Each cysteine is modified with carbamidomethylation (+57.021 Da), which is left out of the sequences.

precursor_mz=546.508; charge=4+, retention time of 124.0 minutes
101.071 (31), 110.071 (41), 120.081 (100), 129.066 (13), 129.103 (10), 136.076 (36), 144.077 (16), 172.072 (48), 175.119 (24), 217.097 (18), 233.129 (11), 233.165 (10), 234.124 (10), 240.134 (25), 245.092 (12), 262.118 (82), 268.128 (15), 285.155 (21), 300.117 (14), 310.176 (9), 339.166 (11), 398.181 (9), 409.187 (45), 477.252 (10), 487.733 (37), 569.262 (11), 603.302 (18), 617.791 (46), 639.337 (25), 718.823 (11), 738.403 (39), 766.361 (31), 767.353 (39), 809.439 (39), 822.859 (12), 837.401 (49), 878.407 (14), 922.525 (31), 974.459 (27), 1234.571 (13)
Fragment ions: 175.12 (y1) | 603.30 (y4) | 766.36 (y5) | 837.40 (y6) | 974.46 (y7) | 487.73 (y7^2+) | 569.26 (y8^2+) | 1234.57 (y9) | 617.79 (y9^2+) | 718.82 (y11^2+) | 767.35 (y12^2+) | 262.12 (b2) | 409.19 (b3) | 822.86 (y13-NH3^2+) | 245.09 (b2-NH3) | 234.12 (a2) | 300.12 (internal PSD) | 398.18 (internal PYH) | 101.07 (immonium Q) | 110.07 (immonium H) | 120.08 (immonium F) | 136.08 (immonium Y)
Sequence: FNFLQPSDPYHAYYQHR - 0.99
Modified residues: none
Chemical formula: C103H135N27O27
Intensity explained: 66%
Backbone bonds with an ion: 11 of 16
Protein match: Splicing factor 3A subunit 1 (SHCRBa_261_O20_F_270, A0A059Q077)
Location: 97-113
Observed mass: 2182.003 Da

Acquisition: The digestion used trypsin. Instrument: Q Exactive.